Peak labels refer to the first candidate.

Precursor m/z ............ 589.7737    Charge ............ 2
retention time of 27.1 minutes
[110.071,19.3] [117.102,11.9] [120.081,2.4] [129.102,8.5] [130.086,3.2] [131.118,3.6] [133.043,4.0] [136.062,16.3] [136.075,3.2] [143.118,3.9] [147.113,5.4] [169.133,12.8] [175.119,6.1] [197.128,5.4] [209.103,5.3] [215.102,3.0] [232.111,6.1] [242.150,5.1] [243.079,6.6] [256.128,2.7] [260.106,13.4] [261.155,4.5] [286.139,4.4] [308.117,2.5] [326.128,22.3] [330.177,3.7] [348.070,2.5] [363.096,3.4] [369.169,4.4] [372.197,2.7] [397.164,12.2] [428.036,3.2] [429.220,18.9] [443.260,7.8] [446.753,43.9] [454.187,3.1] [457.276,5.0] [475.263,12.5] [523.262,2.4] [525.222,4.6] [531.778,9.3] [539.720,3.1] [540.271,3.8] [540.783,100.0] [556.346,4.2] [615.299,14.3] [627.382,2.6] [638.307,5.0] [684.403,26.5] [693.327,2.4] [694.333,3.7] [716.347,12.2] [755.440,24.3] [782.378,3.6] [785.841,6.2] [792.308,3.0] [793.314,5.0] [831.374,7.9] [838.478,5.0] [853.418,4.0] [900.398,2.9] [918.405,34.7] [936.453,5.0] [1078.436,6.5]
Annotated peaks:
147.113	y1
261.155	y3
782.378	y8
853.418	y9
326.128	b3
397.164	b4
454.187	b5
525.222	b6
638.307	b7
129.102	y1-H2O
130.086	y1-NH3
330.177	y4-H3PO4
443.260	y5-H3PO4
556.346	y6-H3PO4
627.382	y7-H3PO4
684.403	y8-H3PO4
755.440	y9-H3PO4
446.753	y10-H3PO4 2+
475.263	y11-H3PO4 2+
308.117	b3-H2O
369.169	a4
540.783	precursor-H3PO4 2+
209.103	int HA
242.150	int GAI
110.071	immonium H
Suggested sequence: MGHAGAIIS[Phospho]GGK, probability 0.99
Mods: phosphorylation on S9 | Molecular formula: C46H80N15O17PS | Monoisotopic mass: 1177.5315 Da | Backbone bonds with an ion: 7 of 11 | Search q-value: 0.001 | Species: Pseudomonas aeruginosa

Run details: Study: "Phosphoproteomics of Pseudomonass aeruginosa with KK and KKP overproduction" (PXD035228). The sample derives from Pseudomonas aeruginosa PAO1. Conditions of this sample: strain: PAO1; genotype: overexpression of pfkA-pfkB-pfpC (KKP) from pHERD20T; treatment: L-arabinose induction; medium: LB with ampicillin. Enzyme used for proteolysis: trypsin. Instrument used: Q Exactive HF. Fragmentation used: HCD.